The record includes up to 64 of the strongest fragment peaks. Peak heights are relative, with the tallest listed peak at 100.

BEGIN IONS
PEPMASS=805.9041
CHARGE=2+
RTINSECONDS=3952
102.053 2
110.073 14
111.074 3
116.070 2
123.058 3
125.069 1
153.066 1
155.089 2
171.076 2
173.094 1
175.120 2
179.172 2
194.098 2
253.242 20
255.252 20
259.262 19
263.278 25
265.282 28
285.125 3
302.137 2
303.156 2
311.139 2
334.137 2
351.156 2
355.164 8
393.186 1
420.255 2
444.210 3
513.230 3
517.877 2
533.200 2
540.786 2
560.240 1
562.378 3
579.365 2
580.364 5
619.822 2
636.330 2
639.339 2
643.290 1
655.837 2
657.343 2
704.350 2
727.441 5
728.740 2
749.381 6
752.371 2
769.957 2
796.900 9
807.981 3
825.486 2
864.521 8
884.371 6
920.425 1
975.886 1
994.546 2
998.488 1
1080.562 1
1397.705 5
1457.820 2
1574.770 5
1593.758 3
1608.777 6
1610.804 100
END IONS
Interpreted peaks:
- y2 +EK[+304.2071], 580.364
- y3 +F, 727.441
- y6 +SEH, 1080.562
- y6++, 540.786
- y8++ +AS, 619.822
- y11++ +TSA, 749.381
- b3 +[+42.0106]-ATS, 302.137
- b5 +AA, 444.210
- b9, 884.371
- b4-H2O, 355.164
- b6-H2O, 513.230
- prec-H2O++, 796.900
- prec, 1610.804
- H immonium, 110.073
Likeliest peptide: [+42.0106]-ATSAASSEHFEK[+304.2071] (confident)
Mods: acetylation on the N-terminus and a TMTpro tag on K12 | Molecular formula: C63[13C]7H108N16[15N]2O25 | Theoretical neutral mass: 1609.7909 Da | Intensity explained: 44% | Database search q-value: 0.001 | Protein match: Vesicle transport through interaction with t-SNAREs homolog 1B (Vti1b, A0A8C2MUJ3) | Location: 2-13 | Observed mass: 1609.794 Da

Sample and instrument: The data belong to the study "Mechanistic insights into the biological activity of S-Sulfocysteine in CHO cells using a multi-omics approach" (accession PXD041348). The sample was sourced from Cricetulus griseus. Proteolytic enzyme: trypsin. Tandem mass spectra were obtained on timsTOF Pro.